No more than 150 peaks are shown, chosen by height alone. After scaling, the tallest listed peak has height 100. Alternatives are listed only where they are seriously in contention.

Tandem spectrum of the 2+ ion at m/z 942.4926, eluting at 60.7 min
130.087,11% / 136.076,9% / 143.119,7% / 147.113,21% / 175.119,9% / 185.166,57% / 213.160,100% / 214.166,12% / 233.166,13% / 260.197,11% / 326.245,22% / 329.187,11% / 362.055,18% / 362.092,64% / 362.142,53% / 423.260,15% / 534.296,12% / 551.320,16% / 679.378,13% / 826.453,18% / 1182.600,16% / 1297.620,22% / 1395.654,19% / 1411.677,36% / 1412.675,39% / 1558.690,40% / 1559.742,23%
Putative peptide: VLLFNDNNQFQQYIK, probability 99%
Elemental formula: C87H130N22O25
Precursor mass error: +6.8 ppm
Cleavages seen: 11 of 14
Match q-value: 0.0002
Source protein: Probable 26S proteasome non-ATPase regulatory subunit 8 (psmD8-1, P02889)
Precursor neutral mass: 1882.971 Da
Order not shown by the fragments: V1-L2, N7-Q9
Assignments: b2 at 213.160, a2 at 185.166, y11 iso1 at 1412.675, y11 at 1411.677, y10 at 1297.620, b3 at 326.245, y1 at 147.113, y6 at 826.453, y4 at 551.320, y9 at 1182.600, y3 at 423.260, y5 at 679.378, y4-NH3 at 534.296, b2 iso1 at 214.166, y2 at 260.197, y1-NH3 at 130.087, imm Y at 136.076

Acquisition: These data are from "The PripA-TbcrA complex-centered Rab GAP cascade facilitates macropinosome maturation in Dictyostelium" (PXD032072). Source species: Dictyostelium discoideum. The study identifies the PripA-TbcrA complex acting as a Rab GAP cascade during macropinosome maturation in Dictyostelium. Proteins bound to PripA-GFP were pulled down with anti-GFP beads, separated by SDS-PAGE, and each lane was cut into three slices for LC-MS/MS. The protease used was trypsin. How were the spectra acquired? On Q Exactive, using HCD.